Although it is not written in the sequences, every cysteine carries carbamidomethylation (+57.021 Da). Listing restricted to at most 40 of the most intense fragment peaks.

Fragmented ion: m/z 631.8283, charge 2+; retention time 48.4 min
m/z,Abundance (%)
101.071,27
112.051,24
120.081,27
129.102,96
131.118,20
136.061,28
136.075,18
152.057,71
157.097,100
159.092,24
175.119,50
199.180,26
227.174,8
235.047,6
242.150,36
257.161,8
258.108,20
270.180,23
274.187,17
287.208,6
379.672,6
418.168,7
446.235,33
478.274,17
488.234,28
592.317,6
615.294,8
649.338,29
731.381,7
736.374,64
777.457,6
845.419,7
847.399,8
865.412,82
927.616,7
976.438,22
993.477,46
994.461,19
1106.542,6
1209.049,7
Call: [+43.0058]-LLQESGNGFVR - very high
Modified residues: carbamylation on the N-terminus | Calculated monoisotopic mass: 1261.6415 Da | Cleavages seen: 9 of 10 | Source protein: 1-phosphatidylinositol 4,5-bisphosphate phosphodiesterase delta-1 (PLCD1, P51178) | Location: 531-541 | Order taken from the database: G8-F9
Peaks accounted for: 101.071 = immonium Q | 120.081 = immonium F | 129.102 = a1 | 157.097 = b1 | 175.119 = y1 | 242.150 = internal-LQ | 257.161 = y2-NH3 | 258.108 = internal-QE | 270.180 = b2 | 274.187 = y2 | 478.274 = y4 | 488.234 = y9-H2O 2+ | 592.317 = y5 | 649.338 = y6 | 736.374 = y7 | 847.399 = y8-H2O | 865.412 = y8 | 976.438 = y9-NH3 | 993.477 = y9 | 1106.542 = y10

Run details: The sample was taken from Homo sapiens. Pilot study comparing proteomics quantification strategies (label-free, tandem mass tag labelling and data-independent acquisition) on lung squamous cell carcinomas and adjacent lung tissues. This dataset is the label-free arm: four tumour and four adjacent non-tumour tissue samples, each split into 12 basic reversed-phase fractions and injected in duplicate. Conditions of this sample: material: lung tissue; clinical group: adjacent non-tumor lung; method: label-free LC-MS/MS, Q Exactive, basic reversed-phase fractionation; fraction: bRPLC fraction 05. Proteins were digested with trypsin. The peptide ions were fragmented by HCD.